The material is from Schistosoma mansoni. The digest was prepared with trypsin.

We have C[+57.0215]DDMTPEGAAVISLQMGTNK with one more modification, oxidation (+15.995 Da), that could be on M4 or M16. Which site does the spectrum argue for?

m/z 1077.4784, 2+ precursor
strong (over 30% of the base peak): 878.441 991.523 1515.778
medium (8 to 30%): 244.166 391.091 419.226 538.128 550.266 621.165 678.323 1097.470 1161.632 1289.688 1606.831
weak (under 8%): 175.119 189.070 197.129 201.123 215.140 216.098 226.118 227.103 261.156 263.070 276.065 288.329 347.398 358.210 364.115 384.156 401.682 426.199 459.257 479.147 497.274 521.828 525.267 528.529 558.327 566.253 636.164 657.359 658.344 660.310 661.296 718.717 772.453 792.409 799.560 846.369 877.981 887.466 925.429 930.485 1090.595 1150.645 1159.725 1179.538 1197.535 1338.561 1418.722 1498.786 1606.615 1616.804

On the basis of y8 at 878.441, y9 at 991.523 and y15 at 1515.778, the site that fits is M4, not M16. C[+57.0215]DDM[+15.9949]TPEGAAVISLQMGTNK, modified at M4.

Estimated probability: 99%
Annotated peaks: y2 +NK at 261.156, y4 +GT at 419.226, y5 +M at 550.266, y6 +Q at 678.323, y8 +SL at 878.441, y9 +I at 991.523, y10 +V at 1090.595, y11 +A at 1161.632, y13 +GA at 1289.688, y14 +E at 1418.722, y15 +P at 1515.778, b2 +C[+57.0215]D at 276.065, b3 +D at 391.091, b4 +M[+15.9949] at 538.128, y6-H2O at 660.310, y6-NH3 at 661.296, b5-H2O at 621.165, internal MG at 189.070, internal IS at 201.123, internal TN at 216.098, internal PE at 227.103, internal DM[+15.9949] at 263.070, internal DM[+15.9949]T at 364.115, internal PEGAA at 426.199, internal DDM[+15.9949]T at 479.147, internal PEGAAV at 525.267